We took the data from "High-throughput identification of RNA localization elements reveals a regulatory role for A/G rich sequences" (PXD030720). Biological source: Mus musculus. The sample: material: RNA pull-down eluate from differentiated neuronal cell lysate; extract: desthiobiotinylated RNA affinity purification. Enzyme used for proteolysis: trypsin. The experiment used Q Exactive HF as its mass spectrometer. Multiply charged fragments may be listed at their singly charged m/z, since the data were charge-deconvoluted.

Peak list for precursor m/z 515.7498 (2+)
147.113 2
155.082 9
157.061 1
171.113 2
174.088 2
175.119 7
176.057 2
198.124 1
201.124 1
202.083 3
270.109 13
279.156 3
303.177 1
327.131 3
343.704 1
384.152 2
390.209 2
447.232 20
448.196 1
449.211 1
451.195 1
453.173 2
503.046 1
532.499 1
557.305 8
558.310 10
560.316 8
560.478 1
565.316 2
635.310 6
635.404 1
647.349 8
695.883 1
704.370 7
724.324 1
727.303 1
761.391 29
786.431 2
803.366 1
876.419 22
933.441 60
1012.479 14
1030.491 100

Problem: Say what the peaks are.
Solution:
y1+ +R	175.12
y3+ +GA	303.18
y4+ +S	390.21
y5+ +G	447.23
y6+ +L	560.32
y7+ +S	647.35
y8+ +G	704.37
y9+ +G	761.39
y10+ +D	876.42
y11+ +G	933.44
b2+ +PG	155.08
b3+ +D	270.11
b4+ +G	327.13
b5+ +G	384.15
b6-H2O+	453.17
p+	1030.49
internal-LG	171.11
internal-SL	201.12
internal-GGS	202.08

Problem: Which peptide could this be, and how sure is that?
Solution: PGDGGSLGSGAR - probable